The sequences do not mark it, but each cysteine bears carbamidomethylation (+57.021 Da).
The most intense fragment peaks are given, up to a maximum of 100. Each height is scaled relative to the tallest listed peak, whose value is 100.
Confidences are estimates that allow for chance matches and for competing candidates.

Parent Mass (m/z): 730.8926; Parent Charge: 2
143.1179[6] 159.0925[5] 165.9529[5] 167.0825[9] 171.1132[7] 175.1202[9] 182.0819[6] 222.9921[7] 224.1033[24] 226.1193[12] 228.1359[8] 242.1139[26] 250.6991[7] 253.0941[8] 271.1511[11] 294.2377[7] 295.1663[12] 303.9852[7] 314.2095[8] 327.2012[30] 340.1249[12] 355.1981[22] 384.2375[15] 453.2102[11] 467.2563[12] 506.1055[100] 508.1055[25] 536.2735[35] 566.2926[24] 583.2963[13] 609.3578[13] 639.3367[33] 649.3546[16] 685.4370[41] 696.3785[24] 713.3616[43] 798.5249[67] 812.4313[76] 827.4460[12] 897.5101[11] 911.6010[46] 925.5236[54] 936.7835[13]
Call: DHSILFVLPSGIY (confidence 99%)
Modified residues: none
Mass error: -0.3 ppm
Termini: one end was not made by the enzyme
Order not shown by the fragments: D1-H2, P9-G11
What each peak is: 182.0819 (y1), 224.1033 (internal-PSG-H2O), 242.1139 (internal-PSG), 253.0941 (b2), 295.1663 (y2), 314.2095 (internal-SIL), 340.1249 (b3), 355.1981 (internal-LPSG), 453.2102 (b4), 536.2735 (y5), 566.2926 (b5), 649.3546 (y6), 713.3616 (b6), 812.4313 (b7), 925.5236 (b8)

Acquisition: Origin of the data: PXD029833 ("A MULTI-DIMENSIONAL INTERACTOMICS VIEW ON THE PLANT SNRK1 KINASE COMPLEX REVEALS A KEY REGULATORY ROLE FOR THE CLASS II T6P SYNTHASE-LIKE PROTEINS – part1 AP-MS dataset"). Sample source (organism): Arabidopsis thaliana. The study maps the protein interaction landscape of the plant SnRK1 kinase complex in Arabidopsis. This part holds affinity purification–mass spectrometry runs of GSrhino-tagged SnRK1 subunits and interactors, expressed in cell cultures or seedlings, with some experiments using DSP cross-linking or digitonin. Cleaved with trypsin.